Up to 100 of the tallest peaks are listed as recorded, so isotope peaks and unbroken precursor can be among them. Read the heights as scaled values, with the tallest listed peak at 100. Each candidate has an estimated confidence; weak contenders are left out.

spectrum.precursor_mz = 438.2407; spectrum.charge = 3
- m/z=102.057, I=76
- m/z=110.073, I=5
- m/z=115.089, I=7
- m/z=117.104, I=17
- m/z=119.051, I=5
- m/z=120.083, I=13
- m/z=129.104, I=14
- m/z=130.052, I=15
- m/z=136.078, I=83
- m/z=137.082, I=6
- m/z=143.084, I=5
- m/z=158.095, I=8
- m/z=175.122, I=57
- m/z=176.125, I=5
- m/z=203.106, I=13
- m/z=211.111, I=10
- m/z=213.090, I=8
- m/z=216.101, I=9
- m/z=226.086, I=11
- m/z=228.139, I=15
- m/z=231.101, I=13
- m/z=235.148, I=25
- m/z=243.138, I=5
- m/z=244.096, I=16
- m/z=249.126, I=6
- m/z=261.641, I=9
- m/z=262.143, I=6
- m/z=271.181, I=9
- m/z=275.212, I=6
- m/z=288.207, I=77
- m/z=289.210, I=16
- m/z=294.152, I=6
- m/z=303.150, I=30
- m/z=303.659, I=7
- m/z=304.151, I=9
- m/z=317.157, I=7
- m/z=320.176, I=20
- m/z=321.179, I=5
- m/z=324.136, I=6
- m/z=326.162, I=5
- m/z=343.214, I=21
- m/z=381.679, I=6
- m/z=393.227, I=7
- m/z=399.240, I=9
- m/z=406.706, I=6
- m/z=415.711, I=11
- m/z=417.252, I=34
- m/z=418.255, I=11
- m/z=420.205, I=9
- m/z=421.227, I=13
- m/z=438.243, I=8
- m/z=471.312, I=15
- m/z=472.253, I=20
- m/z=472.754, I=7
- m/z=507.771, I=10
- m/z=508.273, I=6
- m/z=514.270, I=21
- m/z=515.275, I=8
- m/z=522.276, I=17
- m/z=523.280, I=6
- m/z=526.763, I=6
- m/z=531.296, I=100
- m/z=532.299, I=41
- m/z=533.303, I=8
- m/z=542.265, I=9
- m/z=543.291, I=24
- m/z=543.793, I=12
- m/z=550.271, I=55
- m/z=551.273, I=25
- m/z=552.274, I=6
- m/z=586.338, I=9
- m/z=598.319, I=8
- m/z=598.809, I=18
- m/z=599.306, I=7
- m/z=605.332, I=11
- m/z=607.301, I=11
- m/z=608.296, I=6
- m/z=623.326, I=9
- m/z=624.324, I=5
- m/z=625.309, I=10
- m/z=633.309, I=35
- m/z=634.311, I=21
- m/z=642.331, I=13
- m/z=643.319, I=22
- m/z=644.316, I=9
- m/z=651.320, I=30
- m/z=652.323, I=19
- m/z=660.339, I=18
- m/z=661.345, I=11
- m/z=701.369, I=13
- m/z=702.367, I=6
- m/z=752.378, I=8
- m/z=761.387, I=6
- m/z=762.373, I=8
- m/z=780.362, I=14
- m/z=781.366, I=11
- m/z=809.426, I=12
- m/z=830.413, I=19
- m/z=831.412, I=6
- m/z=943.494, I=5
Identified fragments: 175.122 y(1); 343.214 y(3); 471.312 y(4); 586.338 y(5); 701.369 y(6); 830.413 y(7); 415.711 y(7)(2+); 943.494 y(8); 472.253 y(8)(2+); 507.771 y(9)(2+); 543.291 y(10)(2+); 228.139 b(2); 158.095 y(1)-NH3; 406.706 y(7)-H2O(2+); 598.319 y(11)-H2O(2+); 598.809 y(11)-NH3(2+); 211.111 b(2)-NH3; 271.181 a(3); 438.243 precursor(3+); 102.057 imm(E); 176.125 y(1)+i; 472.754 y(8)(2+)+i; 508.273 y(9)(2+)+i; 543.793 y(10)(2+)+i; 599.306 y(11)-NH3(2+)+i; 702.367 y(6)+i; 831.412 y(7)+i
Candidates: {"VQAALEN[Deamidated]DKPAR": "99%"}
Calculated mass: 1311.6783 Da; Backbone bonds with an ion: 9 of 11; Protein: Ribosome-binding ATPase YchF (engD, A0A1D2KFK5); Position in protein: 168-179; Protein's organism: Brochothrix thermosphacta; Residues whose order the peaks leave open: V1-Q2, P10-A11

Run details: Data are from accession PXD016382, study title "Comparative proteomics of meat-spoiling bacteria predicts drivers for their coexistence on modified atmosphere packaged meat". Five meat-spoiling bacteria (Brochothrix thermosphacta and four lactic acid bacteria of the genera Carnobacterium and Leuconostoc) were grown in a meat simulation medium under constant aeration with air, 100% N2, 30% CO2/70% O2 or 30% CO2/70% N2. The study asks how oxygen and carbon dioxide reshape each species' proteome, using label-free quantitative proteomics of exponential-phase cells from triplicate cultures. Conditions of this sample: material: bacterial cells; medium: meat simulation medium; time: exponential growth phase. Cleavage enzyme: trypsin. Acquisition: HCD on Q Exactive HF-X.